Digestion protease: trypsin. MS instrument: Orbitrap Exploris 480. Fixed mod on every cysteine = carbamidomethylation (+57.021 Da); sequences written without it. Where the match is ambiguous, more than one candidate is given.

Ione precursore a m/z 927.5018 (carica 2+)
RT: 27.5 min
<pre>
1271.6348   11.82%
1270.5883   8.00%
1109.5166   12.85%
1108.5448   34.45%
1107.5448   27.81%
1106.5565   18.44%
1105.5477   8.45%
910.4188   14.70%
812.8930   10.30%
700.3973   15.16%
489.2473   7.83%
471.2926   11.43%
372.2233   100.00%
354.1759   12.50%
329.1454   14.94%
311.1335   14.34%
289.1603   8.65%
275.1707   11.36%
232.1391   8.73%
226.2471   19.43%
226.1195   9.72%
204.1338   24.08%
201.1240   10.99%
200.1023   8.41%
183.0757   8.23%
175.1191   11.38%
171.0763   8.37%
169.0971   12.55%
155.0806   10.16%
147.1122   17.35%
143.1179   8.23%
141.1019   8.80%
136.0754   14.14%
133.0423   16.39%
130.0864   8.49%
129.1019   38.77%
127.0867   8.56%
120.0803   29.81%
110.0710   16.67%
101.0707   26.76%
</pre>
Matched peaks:
372.2233,y4
129.1019,y1-18
101.0707,imm(Q)
204.1338,y2
147.1122,y1
700.3973,y8
329.1454,b3
910.4188,b9-18
311.1335,b3-18
471.2926,y5
275.1707,y3
226.1195,internal-PAG
130.0864,y1-17
183.0757,b2-18
Peptide: EAQAGTEQLLLSAAVPAGK
Chance of being right: 90%
Modified residues: none
Chemical formula: C80H136N22O28
Precursor error: -0.2 ppm
Intensity explained: 47%
Neutral mass: 1852.989 Da
Residues the ladder does not order: E1-Q3, A4-L11, S12-A14